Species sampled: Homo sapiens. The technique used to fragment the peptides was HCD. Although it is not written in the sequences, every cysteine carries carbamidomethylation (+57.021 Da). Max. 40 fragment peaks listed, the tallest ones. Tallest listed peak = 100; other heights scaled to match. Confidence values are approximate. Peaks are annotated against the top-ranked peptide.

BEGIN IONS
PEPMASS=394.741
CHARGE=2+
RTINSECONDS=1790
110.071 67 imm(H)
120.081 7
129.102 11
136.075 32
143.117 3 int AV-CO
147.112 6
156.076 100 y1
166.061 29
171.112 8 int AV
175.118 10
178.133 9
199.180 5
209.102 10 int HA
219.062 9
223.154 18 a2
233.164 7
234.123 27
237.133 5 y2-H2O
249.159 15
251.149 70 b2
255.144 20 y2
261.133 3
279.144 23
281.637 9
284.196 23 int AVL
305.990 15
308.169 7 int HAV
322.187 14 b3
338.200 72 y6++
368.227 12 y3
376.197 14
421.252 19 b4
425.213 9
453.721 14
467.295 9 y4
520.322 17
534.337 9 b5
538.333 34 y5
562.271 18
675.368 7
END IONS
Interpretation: LHAVLVH, 0.99
Elemental formula: C37H61N11O8
Cleavages seen: 6 of 6
Residues the ladder does not order: none